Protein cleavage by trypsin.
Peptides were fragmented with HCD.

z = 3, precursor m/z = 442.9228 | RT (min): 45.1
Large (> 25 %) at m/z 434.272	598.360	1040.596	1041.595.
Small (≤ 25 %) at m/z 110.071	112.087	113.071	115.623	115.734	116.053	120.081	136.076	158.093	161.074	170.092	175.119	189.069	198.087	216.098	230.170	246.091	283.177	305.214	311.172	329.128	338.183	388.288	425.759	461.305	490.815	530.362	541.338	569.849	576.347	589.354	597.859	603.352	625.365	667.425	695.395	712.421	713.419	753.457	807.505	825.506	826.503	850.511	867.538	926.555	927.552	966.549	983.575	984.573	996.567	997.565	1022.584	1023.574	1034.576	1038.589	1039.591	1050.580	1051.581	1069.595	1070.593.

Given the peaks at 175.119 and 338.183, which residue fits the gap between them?
The peaks are 163.064 apart, matching tyrosine (Y) with residue mass 163.063.

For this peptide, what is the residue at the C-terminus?
Arginine [R].

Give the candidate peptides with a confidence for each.
1) MGGTLPK(tmtpro)YR (confident, 99%)

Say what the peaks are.
175.119  y1
338.183  y2
867.538  y4
434.272  y4²⁺
490.815  y5²⁺
541.338  y6²⁺
569.849  y7²⁺
598.360  y8²⁺
189.069  b2
246.091  b3
158.093  y1-NH3
753.457  y3-NH3
850.511  y4-NH3
425.759  y4-NH3²⁺
589.354  y8-H2O²⁺
329.128  b4-H2O
161.074  a2
198.087  internal GGT-H2O
216.098  internal GGT
112.087  imm. R-NH3
136.076  imm. Y
305.214  intact tag

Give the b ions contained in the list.
b2 and b3.